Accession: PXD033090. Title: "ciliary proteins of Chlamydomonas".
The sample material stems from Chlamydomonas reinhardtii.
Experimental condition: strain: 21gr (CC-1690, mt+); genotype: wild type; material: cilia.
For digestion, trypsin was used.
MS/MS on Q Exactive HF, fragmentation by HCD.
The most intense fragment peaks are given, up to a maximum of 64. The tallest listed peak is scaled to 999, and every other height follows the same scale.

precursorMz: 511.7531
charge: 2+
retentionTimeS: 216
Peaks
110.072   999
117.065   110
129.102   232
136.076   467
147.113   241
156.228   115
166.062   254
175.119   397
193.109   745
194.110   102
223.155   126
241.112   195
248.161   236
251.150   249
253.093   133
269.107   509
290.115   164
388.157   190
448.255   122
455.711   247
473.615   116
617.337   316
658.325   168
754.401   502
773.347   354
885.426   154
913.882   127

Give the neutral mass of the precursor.
Using (m/z − 1.00728) × 2, the mass is 1021.492 Da.

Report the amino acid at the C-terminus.
Arginine, R.

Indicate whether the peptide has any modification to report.
None to report.

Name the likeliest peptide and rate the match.
HMHTGNLGR - 98%

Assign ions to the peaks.
110.072 Imm-H
175.119 y1
241.112 a2
269.107 b2
388.157 b3-H2O
617.337 y6
754.401 y7
773.347 b7-H2O

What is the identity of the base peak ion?
The peak at m/z 110.072 is the ion Imm-H, which here means the immonium ion of histidine.

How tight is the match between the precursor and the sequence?
The calculated m/z comes out at 511.7511, for an error of +4.0 ppm.